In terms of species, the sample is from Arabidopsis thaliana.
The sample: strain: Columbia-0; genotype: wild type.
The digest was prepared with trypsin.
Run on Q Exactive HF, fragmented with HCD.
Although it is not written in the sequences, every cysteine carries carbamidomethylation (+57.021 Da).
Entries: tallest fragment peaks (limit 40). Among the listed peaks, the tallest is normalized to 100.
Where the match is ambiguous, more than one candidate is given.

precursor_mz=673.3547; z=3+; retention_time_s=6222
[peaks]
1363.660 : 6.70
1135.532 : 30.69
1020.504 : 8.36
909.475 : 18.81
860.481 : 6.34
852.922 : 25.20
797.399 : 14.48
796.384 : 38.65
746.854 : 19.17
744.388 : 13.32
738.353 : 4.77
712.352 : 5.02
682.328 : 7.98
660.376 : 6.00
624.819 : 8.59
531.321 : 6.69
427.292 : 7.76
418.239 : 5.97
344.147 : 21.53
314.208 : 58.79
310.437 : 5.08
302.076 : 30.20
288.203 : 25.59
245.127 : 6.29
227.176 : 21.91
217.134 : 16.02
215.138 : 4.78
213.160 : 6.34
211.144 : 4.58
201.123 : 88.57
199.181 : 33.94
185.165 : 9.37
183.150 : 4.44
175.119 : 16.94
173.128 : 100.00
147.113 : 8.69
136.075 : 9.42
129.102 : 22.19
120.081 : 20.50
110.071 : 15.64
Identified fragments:
| m/z | ion |
|---|---|
| 175.119 | y1 +R |
| 418.239 | y3 +KD |
| 531.321 | y4 +L |
| 660.376 | y5 +E |
| 860.481 | y7 +SL |
| 1020.504 | y8 +C |
| 1135.532 | y9 +D |
| 624.819 | y10^2+ +I |
| 1363.660 | y11 +D |
| 682.328 | y11^2+ |
| 746.854 | y12^2+ +E |
| 796.384 | y13^2+ +V |
| 852.922 | y14^2+ +I |
| 909.475 | y15^2+ +L |
| 201.123 | b2 +SI |
| 314.208 | b3 +L |
| 427.292 | b4 +I |
| 173.128 | a2 |
| 185.165 | internal IV-28 |
| 199.181 | internal IL-28 |
| 213.160 | internal IV |
| 227.176 | internal IL |
| 344.147 | internal VED |
Rank 1: SILIVEDIDCSLELKDR (very high)
PTMs: only the fixed ones; Error: +1.0 ppm; Share of listed intensity explained: 72%; Cleavages seen: 13 of 16